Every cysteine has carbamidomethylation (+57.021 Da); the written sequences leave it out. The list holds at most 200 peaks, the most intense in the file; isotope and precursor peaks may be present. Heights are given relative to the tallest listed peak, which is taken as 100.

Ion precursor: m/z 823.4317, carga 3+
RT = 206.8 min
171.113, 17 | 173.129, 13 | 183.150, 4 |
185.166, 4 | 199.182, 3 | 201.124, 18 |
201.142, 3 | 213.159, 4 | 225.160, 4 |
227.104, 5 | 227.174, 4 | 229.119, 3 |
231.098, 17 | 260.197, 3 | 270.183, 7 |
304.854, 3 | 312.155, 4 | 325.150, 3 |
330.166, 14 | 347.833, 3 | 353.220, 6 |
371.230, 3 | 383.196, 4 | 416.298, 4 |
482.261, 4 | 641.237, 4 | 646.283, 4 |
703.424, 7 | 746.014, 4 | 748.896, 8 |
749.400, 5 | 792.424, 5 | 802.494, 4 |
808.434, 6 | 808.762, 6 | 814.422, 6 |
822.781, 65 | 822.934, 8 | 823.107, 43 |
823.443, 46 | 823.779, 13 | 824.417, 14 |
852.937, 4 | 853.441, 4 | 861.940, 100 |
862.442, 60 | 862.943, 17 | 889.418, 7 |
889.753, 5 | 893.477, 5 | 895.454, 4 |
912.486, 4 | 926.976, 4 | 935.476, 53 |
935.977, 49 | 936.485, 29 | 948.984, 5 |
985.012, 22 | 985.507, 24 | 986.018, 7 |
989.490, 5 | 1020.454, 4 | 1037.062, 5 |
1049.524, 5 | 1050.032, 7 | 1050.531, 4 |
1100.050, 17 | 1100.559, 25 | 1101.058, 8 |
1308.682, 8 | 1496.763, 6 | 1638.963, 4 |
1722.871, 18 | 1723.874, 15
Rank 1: GLVTEVFPESTFETEVWTRLK
How sure: 99%
PTMs: none
Formula: C114H174N26O35
Calculated mass: 2467.2635 Da
Matched intensity: 67%
Backbone bonds with an ion: 12 of 20
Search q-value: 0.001
Specificity: one end was not made by the enzyme
Assignments:
y2 260.197
y3 416.298
y5 703.424
y6 802.494
y10 1308.682
y12 1496.763
y12(2+) 748.896
y14 1722.871
y14(2+) 861.940
y15(2+) 935.476
y16(2+) 985.012
y17(2+) 1049.524
y18(2+) 1100.050
b2 171.113
b3 270.183
b4 371.230
y14-18(2+) 852.937
y15-17(2+) 926.976
b4-18 353.220
b5-18 482.261
internal VT-28 173.129
internal LV-28 185.166
internal VT 201.124
internal LV 213.159
internal PE 227.104
internal EV 229.119
internal TE 231.098
internal VTE-18 312.155
internal VTE 330.166
y12(2+) iso1 749.400
y14-18(2+) iso1 853.441
y14(2+) iso1 862.442
y14(2+) iso2 862.943
y15(2+) iso1 935.977
y15(2+) iso2 936.485
y16(2+) iso1 985.507
y17(2+) iso1 1050.032
y17(2+) iso2 1050.531
y18(2+) iso1 1100.559
y18(2+) iso2 1101.058
y14 iso1 1723.874

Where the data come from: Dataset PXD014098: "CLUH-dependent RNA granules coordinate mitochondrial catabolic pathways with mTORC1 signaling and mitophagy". The material is from Mus musculus. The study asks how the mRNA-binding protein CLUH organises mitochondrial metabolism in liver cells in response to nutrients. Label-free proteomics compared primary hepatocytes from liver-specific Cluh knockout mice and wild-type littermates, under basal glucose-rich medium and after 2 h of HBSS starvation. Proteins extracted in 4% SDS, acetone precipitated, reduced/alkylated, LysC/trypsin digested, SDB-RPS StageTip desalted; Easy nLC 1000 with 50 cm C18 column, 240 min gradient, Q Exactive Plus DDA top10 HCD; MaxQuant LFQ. Sample details: material: primary hepatocytes; genotype: liver-specific Cluh knockout. Proteins were cut into peptides with trypsin. The experiment used HCD for fragmentation.